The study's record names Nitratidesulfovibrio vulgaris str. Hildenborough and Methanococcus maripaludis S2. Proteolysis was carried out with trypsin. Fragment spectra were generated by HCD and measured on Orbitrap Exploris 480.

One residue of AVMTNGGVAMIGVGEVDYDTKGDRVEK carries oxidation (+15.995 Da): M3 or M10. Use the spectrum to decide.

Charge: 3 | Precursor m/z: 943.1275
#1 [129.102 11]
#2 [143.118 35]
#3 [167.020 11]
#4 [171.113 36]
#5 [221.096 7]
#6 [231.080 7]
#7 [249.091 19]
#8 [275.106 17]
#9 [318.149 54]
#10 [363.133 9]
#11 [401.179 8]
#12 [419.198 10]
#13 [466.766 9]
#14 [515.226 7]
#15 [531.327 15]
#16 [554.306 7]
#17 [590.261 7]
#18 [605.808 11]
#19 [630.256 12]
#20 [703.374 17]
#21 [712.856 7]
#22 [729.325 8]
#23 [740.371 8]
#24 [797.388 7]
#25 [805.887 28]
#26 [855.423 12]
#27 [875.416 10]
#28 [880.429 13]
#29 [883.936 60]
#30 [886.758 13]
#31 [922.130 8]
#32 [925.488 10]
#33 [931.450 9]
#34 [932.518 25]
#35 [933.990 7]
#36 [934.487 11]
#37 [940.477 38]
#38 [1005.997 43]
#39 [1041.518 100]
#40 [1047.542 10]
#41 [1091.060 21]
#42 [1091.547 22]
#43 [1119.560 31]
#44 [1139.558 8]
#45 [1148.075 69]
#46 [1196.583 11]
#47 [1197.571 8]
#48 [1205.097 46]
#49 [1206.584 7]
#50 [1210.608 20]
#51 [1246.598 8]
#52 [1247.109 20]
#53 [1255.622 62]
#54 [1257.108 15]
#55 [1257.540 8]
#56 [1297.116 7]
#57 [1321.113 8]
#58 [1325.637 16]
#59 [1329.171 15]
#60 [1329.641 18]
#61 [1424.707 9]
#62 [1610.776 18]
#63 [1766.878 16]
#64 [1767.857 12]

M3 fits y19^2 at 1041.518, y22^2 at 1148.075 and y24^2 at 1255.622; the alternative, M10, fails to. The residue carrying it is M3: AVM[Oxidation]TNGGVAMIGVGEVDYDTKGDRVEK.

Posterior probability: 0.99
Fragment annotation: 129.102 (y1-H2O), 143.118 (a2), 171.113 (b2), 221.096 (internal M[Oxidation]T-CO), 231.080 (internal M[Oxidation]T-H2O), 249.091 (internal M[Oxidation]T), 318.149 (b3), 363.133 (internal M[Oxidation]TN), 419.198 (b4), 466.766 (y8^2), 515.226 (b5-H2O), 531.327 (y4), 590.261 (b6), 605.808 (y10^2), 630.256 (b7-NH3), 703.374 (y6), 712.856 (y12^2), 729.325 (b8-NH3), 805.887 (y14^2), 855.423 (y15^2), 875.416 (y16-NH3^2), 883.936 (y16^2), 932.518 (y8), 940.477 (y17^2), 1005.997 (y18^2), 1041.518 (y19^2), 1047.542 (y9), 1091.060 (y20^2), 1119.560 (y21^2), 1139.558 (y22-NH3^2), 1148.075 (y22^2), 1196.583 (y23-NH3^2), 1205.097 (y23^2), 1210.608 (y10), 1246.598 (y24-H2O^2), 1247.109 (y24-NH3^2), 1255.622 (y24^2), 1325.637 (y11), 1424.707 (y12), 1610.776 (y14), 1766.878 (y16)